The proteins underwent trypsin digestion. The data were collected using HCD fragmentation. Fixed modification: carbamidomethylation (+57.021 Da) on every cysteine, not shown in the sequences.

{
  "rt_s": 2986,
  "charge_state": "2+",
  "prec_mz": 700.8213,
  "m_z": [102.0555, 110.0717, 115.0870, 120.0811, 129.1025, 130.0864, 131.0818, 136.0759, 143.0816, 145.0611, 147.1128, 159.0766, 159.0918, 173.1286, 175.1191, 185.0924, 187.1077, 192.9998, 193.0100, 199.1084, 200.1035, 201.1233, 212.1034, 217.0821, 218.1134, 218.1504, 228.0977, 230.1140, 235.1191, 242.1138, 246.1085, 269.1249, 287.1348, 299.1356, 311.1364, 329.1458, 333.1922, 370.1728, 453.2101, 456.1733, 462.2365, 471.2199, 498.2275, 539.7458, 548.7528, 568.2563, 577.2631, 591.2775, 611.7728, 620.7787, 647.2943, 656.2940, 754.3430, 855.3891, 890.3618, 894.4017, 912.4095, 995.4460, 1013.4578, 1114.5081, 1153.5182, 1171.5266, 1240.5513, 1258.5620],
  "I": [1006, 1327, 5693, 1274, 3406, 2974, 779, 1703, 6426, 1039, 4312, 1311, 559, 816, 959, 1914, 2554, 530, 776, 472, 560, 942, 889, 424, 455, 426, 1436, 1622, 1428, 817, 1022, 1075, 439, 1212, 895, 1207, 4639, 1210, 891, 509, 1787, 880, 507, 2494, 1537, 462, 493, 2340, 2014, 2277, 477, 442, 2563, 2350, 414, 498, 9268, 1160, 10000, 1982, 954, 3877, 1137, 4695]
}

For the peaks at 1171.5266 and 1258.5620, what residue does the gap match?
That is a gap of 87.0354, so it matches serine (S) (residue mass 87.0320).

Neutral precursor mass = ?
1399.628 Da [(m/z − 1.00728) × 2].

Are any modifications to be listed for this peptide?
Yes; deamidation on Q10.

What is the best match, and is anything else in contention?
  AASGTTGTYQ[+0.9840]EWK (high)

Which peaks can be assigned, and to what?
102.0555 [imm(E)] | 115.0870 [a2] | 129.1025 [y1-H2O] | 130.0864 [y1-NH3] | 131.0818 [internal AS-CO] | 136.0759 [imm(Y)] | 143.0816 [b2] | 145.0611 [internal SG] | 147.1128 [y1] | 159.0766 [internal AS] | 159.0918 [imm(W)] | 212.1034 [b3-H2O] | 228.0977 [internal SGT-H2O] | 230.1140 [b3] | 246.1085 [internal SGT] | 269.1249 [b4-H2O] | 287.1348 [b4] | 333.1922 [y2] | 370.1728 [b5-H2O] | 462.2365 [y3] | 471.2199 [b6-H2O] | 498.2275 [y8-H2O++] | 548.7528 [y9-H2O++] | 577.2631 [y10-H2O++] | 591.2775 [y4] | 620.7787 [y11-H2O++] | 647.2943 [b8] | 656.2940 [y12-H2O++] | 754.3430 [y5] | 855.3891 [y6] | 894.4017 [y7-H2O] | 912.4095 [y7] | 995.4460 [y8-H2O] | 1013.4578 [y8] | 1114.5081 [y9] | 1153.5182 [y10-H2O] | 1171.5266 [y10] | 1240.5513 [y11-H2O] | 1258.5620 [y11]